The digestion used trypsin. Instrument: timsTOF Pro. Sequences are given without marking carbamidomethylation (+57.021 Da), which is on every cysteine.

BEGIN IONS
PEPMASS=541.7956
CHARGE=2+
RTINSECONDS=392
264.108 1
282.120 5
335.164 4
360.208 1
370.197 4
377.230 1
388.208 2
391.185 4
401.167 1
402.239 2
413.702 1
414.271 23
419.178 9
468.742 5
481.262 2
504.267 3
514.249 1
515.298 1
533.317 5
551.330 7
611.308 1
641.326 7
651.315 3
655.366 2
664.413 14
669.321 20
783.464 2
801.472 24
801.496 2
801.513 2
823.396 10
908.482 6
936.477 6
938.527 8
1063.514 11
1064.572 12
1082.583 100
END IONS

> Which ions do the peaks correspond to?
414.27 (y4+), 551.33 (y5+), 664.41 (y6+), 801.47 (y7+), 938.53 (y8+), 282.12 (b3+), 419.18 (b4+), 669.32 (b6+), 335.16 (b6++), 823.40 (b8+), 936.48 (b9+), 468.74 (b9++), 264.11 (b3-H2O+), 401.17 (b4-H2O+), 514.25 (b5-H2O+), 651.32 (b6-H2O+), 391.19 (a4+), 641.33 (a6+), 908.48 (a9+), 1082.58 (p+), 388.21 (int(HHI))

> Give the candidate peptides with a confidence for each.
SGHHIHPGIK - 99%